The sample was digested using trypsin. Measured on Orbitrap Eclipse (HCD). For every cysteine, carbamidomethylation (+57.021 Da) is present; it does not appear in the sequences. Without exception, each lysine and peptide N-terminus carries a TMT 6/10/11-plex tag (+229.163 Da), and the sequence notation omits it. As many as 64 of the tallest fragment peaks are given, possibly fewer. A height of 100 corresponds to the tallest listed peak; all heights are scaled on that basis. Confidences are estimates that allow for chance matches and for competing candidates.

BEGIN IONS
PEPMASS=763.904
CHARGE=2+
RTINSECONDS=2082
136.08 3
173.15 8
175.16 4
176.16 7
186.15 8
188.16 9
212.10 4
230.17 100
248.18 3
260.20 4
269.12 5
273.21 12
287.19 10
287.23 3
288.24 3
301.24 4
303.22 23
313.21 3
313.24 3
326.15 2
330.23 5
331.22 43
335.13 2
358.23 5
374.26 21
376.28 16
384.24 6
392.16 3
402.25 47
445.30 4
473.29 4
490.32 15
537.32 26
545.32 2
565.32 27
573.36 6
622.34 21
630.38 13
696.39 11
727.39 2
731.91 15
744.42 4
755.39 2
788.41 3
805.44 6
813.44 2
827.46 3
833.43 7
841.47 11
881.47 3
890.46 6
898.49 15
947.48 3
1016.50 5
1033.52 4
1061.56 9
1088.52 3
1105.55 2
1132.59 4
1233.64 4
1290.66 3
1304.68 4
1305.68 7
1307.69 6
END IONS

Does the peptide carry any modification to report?
Yes, it has oxidation on M8.

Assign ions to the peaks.
ion	m/z
Imm-Y	136.08
internal-PN	212.10
intact tag	230.17
internal-GPN	269.12
a1	303.22
internal-GPNG	326.15
b1	331.22
a2	374.26
y1	376.28
b2-18	384.24
b2	402.25
y2-17	473.29
y2	490.32
a3	537.32
b3	565.32
y3-64	573.36
b4	622.34
y4-64	630.38
prec-64^2	731.91
y5-64	744.42
prec-17^2	755.39
a6	805.44
b6	833.43
y6-64	841.47
b7	890.46
y7-64	898.49
y8-64	1061.56
y9-64	1132.59

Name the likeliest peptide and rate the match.
1. TAYGPNGM[Oxidation]NK | 0.99